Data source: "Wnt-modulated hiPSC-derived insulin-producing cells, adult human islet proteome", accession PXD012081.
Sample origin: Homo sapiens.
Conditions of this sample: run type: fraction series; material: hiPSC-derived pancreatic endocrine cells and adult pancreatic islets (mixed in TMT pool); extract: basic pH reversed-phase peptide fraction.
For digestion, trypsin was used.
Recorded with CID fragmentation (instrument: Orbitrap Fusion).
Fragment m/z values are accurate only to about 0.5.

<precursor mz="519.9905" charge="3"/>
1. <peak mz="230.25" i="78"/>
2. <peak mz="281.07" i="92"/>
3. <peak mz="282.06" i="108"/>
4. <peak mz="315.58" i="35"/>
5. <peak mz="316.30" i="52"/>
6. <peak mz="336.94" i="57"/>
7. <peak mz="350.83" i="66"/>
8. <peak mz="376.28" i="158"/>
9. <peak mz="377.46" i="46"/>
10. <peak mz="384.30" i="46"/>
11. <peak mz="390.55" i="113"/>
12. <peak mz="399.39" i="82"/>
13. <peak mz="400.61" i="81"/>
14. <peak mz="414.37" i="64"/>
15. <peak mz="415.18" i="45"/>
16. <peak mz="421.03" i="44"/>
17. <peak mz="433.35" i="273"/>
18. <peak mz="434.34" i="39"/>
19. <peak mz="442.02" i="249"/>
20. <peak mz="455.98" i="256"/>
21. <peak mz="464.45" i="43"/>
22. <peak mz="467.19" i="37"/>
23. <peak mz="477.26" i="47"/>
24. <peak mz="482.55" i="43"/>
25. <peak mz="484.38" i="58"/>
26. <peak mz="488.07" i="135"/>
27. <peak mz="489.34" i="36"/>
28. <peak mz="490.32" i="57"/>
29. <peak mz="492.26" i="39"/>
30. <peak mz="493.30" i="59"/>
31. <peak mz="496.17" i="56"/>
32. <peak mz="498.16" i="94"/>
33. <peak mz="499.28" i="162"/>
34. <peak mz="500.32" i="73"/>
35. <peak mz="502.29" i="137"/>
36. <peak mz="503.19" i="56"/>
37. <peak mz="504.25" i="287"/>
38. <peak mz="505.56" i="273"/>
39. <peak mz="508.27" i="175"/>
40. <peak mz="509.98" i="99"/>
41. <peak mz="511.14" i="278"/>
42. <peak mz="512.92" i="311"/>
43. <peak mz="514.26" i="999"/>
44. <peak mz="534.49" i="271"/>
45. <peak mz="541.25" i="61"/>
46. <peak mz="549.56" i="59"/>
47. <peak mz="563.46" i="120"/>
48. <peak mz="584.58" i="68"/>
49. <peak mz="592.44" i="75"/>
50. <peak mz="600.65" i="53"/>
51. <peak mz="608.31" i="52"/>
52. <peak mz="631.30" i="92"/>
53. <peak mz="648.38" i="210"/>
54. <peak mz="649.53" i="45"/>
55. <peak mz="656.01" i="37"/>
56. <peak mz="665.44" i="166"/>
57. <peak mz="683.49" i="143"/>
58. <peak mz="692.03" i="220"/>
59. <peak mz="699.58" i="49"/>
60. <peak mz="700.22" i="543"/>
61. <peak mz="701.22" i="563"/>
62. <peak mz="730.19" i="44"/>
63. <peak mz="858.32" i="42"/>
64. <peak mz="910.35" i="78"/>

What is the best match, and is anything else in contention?
(tmt)-LRGGSPLNTGK(tmt)
Confidence: very likely
Also possible: none in contention

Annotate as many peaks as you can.
376.28 y1, 433.35 y2, 534.49 y3, 648.38 y4, 502.29 y8²⁺, 608.31 y10²⁺, 499.28 b2, 700.22 b5, 350.83 b5²⁺, 399.39 b6²⁺, 455.98 b7²⁺, 512.92 b8²⁺, 563.46 b9²⁺, 631.30 y4-NH3, 514.26 prec-H2O³⁺, 377.46 y1 iso1, 434.34 y2 iso1, 500.32 b2 iso1, 649.53 y4 iso1

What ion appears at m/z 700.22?
At m/z 700.22: b5, corresponding to the first 5 residues (LRGGS), charge 1+.

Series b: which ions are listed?
b2, b5, b6, b7, b8 and b9.